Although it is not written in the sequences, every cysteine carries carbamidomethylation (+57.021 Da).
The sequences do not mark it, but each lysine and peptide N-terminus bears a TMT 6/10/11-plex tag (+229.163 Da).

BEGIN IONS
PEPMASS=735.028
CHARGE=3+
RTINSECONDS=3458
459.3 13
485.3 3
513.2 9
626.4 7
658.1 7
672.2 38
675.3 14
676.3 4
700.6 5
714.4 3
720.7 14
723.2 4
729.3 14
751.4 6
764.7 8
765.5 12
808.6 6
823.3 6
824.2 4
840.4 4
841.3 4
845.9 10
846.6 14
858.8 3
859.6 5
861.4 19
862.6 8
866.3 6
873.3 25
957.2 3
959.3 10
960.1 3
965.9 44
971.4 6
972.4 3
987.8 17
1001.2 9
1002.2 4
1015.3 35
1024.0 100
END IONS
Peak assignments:
459.3  y4
675.3  y6
845.9  y14^2
959.3  y16^2
513.2  b3
626.4  b4
840.4  b6
764.7  b11^2
873.3  b13^2
965.9  b15^2
1015.3  b16^2
485.3  a3
729.3  precursor-18^3
676.3  y6 M+1
Candidates, best first:
1. GPELLTM[+15.9949]WFGESEANVR with a sodium ion in place of a proton (+21.982 Da) (unlocalised), 35%
Precursor neutral mass: 2202.062 Da

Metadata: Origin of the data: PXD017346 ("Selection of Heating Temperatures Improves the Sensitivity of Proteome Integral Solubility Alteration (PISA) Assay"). The specimen is from Homo sapiens. The study evaluates how the choice of heating temperatures affects the sensitivity of the proteome integral solubility alteration (PISA) thermal shift assay. Human cell line lysate was treated with a ligand (here 10 mM NAD) or control, heated at selected temperatures (52 and 54 °C), and the soluble fractions were compared by TMT-based quantitative proteomics. Recorded for this sample: material: cell line lysate. Proteins were proteolysed with trypsin. The mass spectrometer used was Orbitrap Fusion, with CID as the fragmentation method. Expect fragment mass errors of up to 0.5 m/z.